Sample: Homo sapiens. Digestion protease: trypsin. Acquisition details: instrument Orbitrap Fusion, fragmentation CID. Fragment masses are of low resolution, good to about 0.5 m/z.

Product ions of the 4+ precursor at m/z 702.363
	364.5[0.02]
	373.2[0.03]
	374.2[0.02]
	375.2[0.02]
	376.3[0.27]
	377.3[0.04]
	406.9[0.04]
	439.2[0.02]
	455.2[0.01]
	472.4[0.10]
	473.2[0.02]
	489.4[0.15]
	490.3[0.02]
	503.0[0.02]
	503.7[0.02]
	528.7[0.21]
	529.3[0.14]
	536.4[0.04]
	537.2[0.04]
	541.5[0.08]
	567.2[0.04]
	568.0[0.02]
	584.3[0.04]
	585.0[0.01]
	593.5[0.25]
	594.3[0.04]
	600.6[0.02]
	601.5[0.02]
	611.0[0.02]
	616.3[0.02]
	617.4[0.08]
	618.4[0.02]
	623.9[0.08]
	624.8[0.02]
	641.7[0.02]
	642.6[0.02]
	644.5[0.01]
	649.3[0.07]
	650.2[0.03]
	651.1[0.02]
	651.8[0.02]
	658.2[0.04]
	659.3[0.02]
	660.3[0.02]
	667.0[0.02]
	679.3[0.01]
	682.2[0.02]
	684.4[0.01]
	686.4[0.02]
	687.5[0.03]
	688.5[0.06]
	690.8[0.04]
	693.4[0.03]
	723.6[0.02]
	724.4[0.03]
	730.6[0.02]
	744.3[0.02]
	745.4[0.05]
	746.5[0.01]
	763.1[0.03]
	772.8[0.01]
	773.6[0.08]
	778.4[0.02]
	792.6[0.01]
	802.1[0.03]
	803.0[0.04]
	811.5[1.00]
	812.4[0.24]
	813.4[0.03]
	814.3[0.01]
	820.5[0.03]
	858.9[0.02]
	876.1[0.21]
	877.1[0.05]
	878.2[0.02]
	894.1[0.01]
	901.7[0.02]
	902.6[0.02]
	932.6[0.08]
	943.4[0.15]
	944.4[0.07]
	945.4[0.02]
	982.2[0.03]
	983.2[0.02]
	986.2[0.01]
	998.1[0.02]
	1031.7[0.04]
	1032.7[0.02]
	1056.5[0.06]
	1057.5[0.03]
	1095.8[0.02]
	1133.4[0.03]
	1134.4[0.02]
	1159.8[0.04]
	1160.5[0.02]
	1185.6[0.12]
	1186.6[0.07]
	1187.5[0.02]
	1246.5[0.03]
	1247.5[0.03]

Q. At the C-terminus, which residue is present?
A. It is lysine (K).

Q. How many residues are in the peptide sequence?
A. Its length is 21 residues.

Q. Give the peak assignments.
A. y1 +K[+229.1629] at 376.3; y2 +L at 489.4; y3 +Q at 617.4; y4 +Q at 745.4; y11 2+ at 811.5; y12 2+ +E at 876.1; y13 2+ +I at 932.6; b5 at 536.4; b6 +I at 649.3; b8 +YM at 943.4; b9 +I at 1056.5; b9 2+ at 528.7; b10 2+ +E at 593.5; b14 2+ at 820.5; b8 2+ or y2-NH3 at 472.4; b10 or y17 2+ at 1185.6; y1 M+1 at 377.3; y2 M+1 at 490.3; y3 M+1 at 618.4; b6 M+1 at 650.2; y4 M+1 at 746.5; b8 M+1 at 944.4; b9 M+1 at 1057.5

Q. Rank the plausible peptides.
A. HGLEVIYMIEPIDEYC[+57.0215]VQQLK[+229.1629]
Estimated confidence: very strong
Lower-ranked matches: none in contention

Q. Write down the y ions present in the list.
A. y1, y2, y3, y4, y11, y12 and y13.

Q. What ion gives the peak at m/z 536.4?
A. The peak at m/z 536.4 is assigned to b5, which represents the first 5 residues (HGLEV), charge 1+.

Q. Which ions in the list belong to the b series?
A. b5, b6, b8, b9, b10 and b14.